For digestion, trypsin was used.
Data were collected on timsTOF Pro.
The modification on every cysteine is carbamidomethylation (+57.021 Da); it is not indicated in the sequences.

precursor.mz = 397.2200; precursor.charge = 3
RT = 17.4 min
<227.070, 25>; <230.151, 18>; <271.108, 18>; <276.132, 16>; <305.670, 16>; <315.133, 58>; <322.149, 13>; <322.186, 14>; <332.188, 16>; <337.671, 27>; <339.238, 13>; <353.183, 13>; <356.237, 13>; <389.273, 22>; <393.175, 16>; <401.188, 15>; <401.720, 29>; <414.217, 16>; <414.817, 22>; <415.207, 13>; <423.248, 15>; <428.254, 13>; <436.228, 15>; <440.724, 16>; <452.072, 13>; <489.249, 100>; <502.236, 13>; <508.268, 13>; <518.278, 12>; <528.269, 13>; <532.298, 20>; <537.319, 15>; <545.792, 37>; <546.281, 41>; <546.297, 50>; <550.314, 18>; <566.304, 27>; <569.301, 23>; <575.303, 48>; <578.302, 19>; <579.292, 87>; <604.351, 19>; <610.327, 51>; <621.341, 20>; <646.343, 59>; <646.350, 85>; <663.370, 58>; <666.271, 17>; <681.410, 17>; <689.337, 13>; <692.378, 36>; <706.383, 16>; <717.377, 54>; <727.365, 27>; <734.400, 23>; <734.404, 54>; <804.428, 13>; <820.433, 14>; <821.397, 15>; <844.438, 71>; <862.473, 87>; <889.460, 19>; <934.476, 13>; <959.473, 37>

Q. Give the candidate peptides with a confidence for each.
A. VLDQAAGFRGR
Probability correct: 99%
Other possibilities: nothing close

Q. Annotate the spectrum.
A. {"276.13": "AGF internal", "315.13": "DQA internal", "332.19": "y6^2+", "489.25": "y9^2+", "508.27": "b10^2+", "518.28": "y4-NH3", "545.79": "y10^2+", "546.30": "y10^2+ iso1", "575.30": "y5-NH3", "646.34": "y6-NH3", "663.37": "y6", "717.38": "y7-NH3", "734.40": "y7", "862.47": "y8", "959.47": "y9-H2O"}

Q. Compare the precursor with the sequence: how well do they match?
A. Expected m/z 397.2194; deviation +1.5 ppm.

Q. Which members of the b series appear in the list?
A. b10.